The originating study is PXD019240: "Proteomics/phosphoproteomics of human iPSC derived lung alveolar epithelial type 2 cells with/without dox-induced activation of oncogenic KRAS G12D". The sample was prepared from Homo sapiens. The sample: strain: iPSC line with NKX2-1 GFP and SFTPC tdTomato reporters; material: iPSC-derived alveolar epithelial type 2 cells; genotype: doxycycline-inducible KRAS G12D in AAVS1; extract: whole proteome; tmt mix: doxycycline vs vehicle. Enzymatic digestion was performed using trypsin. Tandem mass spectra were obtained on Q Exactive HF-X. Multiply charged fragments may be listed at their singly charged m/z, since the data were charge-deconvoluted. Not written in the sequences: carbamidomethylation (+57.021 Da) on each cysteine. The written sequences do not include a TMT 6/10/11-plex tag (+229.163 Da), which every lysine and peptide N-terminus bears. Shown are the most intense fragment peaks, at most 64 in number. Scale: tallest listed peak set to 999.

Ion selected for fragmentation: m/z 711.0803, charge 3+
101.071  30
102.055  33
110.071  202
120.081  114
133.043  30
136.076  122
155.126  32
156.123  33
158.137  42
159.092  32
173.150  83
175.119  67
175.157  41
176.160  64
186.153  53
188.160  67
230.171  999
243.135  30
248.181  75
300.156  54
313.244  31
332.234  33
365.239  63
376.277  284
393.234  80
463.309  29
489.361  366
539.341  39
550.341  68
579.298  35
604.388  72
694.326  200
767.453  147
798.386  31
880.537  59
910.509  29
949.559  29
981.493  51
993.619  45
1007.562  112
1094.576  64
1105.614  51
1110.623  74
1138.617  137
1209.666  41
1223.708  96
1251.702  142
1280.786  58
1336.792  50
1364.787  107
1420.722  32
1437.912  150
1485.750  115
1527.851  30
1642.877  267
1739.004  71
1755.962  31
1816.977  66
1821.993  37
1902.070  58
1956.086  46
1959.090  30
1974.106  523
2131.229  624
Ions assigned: y1 at 376.277; y2 at 489.361; y3 at 604.388; y4 at 767.453; y5 at 880.537; y6 at 993.619; y8 at 1437.912; y11 at 1739.004; b1 at 393.234; b3 at 579.298; b4 at 694.326; b6 at 1138.617; b7 at 1251.702; b8 at 1364.787; b9 at 1527.851; b10 at 1642.877; b11 at 1755.962; a1 at 365.239; a6 at 1110.623; a7 at 1223.708; a8 at 1336.792; p at 2131.229; imm. E at 102.055; imm. Y at 136.076; cleaved tag at 230.171
Top candidate: YGEDSKLIYDLK (almost certain, 99%)
Formula: C90[13C]12H162N17[15N]3O28
Intensity explained: 62%
Bonds covered: 9 of 11
From protein: Histidine--tRNA ligase, cytoplasmic (HARS1, P12081)
Protein positions: 107-118
Protein's organism: Homo sapiens
Neutral mass: 2130.219 Da